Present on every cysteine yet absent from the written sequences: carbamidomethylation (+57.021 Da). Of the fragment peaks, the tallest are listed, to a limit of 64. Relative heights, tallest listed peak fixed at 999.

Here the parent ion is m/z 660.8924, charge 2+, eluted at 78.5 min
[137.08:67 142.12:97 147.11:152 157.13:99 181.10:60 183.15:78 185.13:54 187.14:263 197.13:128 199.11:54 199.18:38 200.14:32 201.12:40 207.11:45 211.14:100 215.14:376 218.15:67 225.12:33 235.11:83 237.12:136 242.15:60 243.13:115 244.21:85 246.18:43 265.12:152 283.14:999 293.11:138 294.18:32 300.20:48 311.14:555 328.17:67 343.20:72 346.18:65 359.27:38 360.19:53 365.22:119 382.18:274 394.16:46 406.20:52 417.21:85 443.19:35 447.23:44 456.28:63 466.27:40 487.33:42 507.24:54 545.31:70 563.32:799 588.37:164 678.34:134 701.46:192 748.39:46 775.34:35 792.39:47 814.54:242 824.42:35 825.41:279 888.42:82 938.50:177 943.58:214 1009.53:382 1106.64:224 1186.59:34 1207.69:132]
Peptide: ITYELLTQLVK
Confidence: almost certain
Modified residues: none
Theoretical neutral mass: 1319.7701 Da
Precursor mass error: +0.1 ppm
Intensity explained: 30%
Cleavages seen: 10 of 10
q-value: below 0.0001
From protein: Carbohydrate kinase PfkB domain-containing protein (EHI_149860, C4M9D1)
Location: 674-684
Measured neutral mass: 1319.770 Da
Fragment annotation:
[137.08:67[unknown] 142.12:97[unknown] 147.11:152[y1] 157.13:99[unknown] 181.10:60[unknown] 183.15:78[unknown] 185.13:54[unknown] 187.14:263[a2] 197.13:128[b2-H2O] 199.11:54[unknown] 199.18:38[unknown] 200.14:32[unknown] 201.12:40[unknown] 207.11:45[unknown] 211.14:100[unknown] 215.14:376[b2] 218.15:67[unknown] 225.12:33[unknown] 235.11:83[unknown] 237.12:136[unknown] 242.15:60[unknown] 243.13:115[unknown] 244.21:85[unknown] 246.18:43[y2] 265.12:152[unknown] 283.14:999[unknown] 293.11:138[unknown] 294.18:32[unknown] 300.20:48[unknown] 311.14:555[unknown] 328.17:67[unknown] 343.20:72[LTQ internal] 346.18:65[unknown] 359.27:38[y3] 360.19:53[b3-H2O] 365.22:119[unknown] 382.18:274[unknown] 394.16:46[TYE internal] 406.20:52[YEL internal] 417.21:85[unknown] 443.19:35[unknown] 447.23:44[unknown] 456.28:63[LLTQ internal] 466.27:40[unknown] 487.33:42[y4] 507.24:54[b4] 545.31:70[y9-NH3++] 563.32:799[unknown] 588.37:164[y5] 678.34:134[unknown] 701.46:192[y6] 748.39:46[unknown] 775.34:35[unknown] 792.39:47[unknown] 814.54:242[y7] 824.42:35[unknown] 825.41:279[unknown] 888.42:82[unknown] 938.50:177[unknown] 943.58:214[y8] 1009.53:382[unknown] 1106.64:224[y9] 1186.59:34[unknown] 1207.69:132[y10]]
Likely interfering peptide: FYALFDPTFAK/2 at m/z 660.34, with y2 218.15, b2 311.14, y3 365.22, b3 382.18, y4 466.27, y5 563.32, y6 678.34, y7 825.41, y8 938.50, y9 1009.53

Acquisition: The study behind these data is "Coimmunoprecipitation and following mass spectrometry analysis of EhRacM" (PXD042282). The origin of the sample is Entamoeba histolytica HM-1:IMSS. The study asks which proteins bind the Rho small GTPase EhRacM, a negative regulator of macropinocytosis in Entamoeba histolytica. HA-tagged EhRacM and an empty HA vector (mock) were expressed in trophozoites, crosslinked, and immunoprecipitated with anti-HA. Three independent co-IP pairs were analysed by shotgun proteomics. Sample details: strain: HM-1:IMSS; material: trophozoites; genotype: HA-EhRacM overexpression; treatment: DSP crosslinking; medium: BIS medium; extract: anti-HA co-immunoprecipitation eluate. enzyme=trypsin. Analysis was carried out on Orbitrap Fusion Lumos.